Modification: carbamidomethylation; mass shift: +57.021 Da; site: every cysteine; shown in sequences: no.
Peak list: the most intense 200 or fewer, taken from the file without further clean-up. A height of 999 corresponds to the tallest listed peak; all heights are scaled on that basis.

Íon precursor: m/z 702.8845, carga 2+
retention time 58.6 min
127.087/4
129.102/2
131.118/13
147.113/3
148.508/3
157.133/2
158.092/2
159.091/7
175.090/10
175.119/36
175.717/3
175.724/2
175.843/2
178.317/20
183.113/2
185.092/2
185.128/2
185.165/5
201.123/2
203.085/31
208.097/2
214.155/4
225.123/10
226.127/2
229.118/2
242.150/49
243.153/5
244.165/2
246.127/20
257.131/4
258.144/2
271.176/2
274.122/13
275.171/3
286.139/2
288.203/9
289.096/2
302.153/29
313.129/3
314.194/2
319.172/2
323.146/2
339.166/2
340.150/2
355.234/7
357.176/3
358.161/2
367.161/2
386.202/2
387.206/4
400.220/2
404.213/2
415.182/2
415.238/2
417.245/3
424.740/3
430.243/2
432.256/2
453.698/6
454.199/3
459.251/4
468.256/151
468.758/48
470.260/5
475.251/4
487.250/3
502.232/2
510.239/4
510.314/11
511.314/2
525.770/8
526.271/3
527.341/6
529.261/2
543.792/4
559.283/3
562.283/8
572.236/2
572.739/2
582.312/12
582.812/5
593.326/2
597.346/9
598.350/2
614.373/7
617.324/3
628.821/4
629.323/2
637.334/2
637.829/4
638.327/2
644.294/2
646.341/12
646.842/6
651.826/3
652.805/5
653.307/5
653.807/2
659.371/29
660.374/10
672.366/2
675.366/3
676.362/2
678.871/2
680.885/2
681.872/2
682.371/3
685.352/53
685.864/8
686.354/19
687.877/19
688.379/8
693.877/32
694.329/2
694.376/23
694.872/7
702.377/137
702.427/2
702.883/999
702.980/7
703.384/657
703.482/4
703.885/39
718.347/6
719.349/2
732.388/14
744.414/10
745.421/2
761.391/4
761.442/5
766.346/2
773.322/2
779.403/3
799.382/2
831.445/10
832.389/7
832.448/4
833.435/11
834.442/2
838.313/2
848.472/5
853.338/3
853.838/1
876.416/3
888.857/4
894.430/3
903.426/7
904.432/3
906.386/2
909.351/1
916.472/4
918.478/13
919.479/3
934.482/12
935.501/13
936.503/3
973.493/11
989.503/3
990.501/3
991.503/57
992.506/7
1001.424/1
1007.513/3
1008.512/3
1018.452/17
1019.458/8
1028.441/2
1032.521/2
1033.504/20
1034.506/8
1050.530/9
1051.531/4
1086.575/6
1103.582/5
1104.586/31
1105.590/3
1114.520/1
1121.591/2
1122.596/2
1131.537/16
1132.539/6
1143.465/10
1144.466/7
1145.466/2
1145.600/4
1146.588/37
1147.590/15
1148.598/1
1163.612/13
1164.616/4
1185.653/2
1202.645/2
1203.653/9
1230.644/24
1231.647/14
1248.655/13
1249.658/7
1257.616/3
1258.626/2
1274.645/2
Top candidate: LQLDSSFSPVRR
Conf.: 99%
Other contenders: -
Modifications: none
Monoisotopic mass: 1403.7521 Da
Bond coverage: 9 of 11
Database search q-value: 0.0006
Ion assignments:
m/z 175.119: y_1+
m/z 527.341: y_4+
m/z 614.373: y_5+
m/z 761.442: y_6+
m/z 848.472: y_7+
m/z 424.740: y_7++
m/z 935.501: y_8+
m/z 468.256: y_8++
m/z 1050.530: y_9+
m/z 525.770: y_9++
m/z 1163.612: y_10+
m/z 582.312: y_10++
m/z 646.341: y_11++
m/z 242.150: b_2+
m/z 355.234: b_3+
m/z 470.260: b_4+
m/z 1230.644: b_11+
m/z 158.092: y_1-NH3+
m/z 314.194: y_2-NH3+
m/z 510.314: y_4-NH3+
m/z 597.346: y_5-NH3+
m/z 744.414: y_6-NH3+
m/z 831.445: y_7-NH3+
m/z 918.478: y_8-NH3+
m/z 459.251: y_8-H2O++
m/z 1032.521: y_9-H2O+
m/z 1033.504: y_9-NH3+
m/z 1145.600: y_10-H2O+
m/z 1146.588: y_10-NH3+
m/z 1274.645: y_11-NH3+
m/z 637.334: y_11-H2O++
m/z 637.829: y_11-NH3++
m/z 225.123: b_2-NH3+
m/z 214.155: a_2+
m/z 1202.645: a_11+
m/z 693.877: precursor-H2O++
m/z 702.883: precursor++
m/z 185.092: int. SP
m/z 201.123: int. LD-CO
m/z 229.118: int. LD
m/z 357.176: int. QLD
m/z 226.127: b_2-NH3+ 13C
m/z 243.153: b_2+ 13C
m/z 468.758: y_8++ 13C
m/z 511.314: y_4-NH3+ 13C
m/z 526.271: y_9++ 13C
m/z 582.812: y_10++ 13C
m/z 598.350: y_5-NH3+ 13C
m/z 638.327: y_11-NH3++ 13C
m/z 646.842: y_11++ 13C
m/z 694.376: precursor-H2O++ 13C
m/z 694.872: precursor-H2O++ 13C2
m/z 703.384: precursor++ 13C
m/z 703.885: precursor++ 13C2
m/z 745.421: y_6-NH3+ 13C
m/z 832.448: y_7-NH3+ 13C
m/z 919.479: y_8-NH3+ 13C
m/z 936.503: y_8+ 13C
m/z 1034.506: y_9-NH3+ 13C
m/z 1051.531: y_9+ 13C
m/z 1147.590: y_10-NH3+ 13C
m/z 1148.598: y_10-NH3+ 13C2
m/z 1164.616: y_10+ 13C
m/z 1231.647: b_11+ 13C
Likely co-fragmented peptide: CLLDANGNDLSGR/2 at m/z 702.83, with b_2+ 274.122, y_3+ 319.172, b_3+ 387.206, y_4+ 432.256, b_4+ 502.232, y_7+ 718.347, y_8+ 832.389, y_9+ 903.426, y_10+ 1018.452, y_11+ 1131.537

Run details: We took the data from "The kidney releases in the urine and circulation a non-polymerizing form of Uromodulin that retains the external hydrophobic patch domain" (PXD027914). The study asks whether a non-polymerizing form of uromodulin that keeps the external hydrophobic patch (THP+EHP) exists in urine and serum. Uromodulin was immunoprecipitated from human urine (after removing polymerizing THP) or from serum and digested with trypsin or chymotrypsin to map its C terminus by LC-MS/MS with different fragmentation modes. Sample conditions: organism: Homo sapiens; method: Orbitrap Fusion Lumos, trypsin digest, EThcD. The sample was digested using trypsin. The data were collected using HCD fragmentation.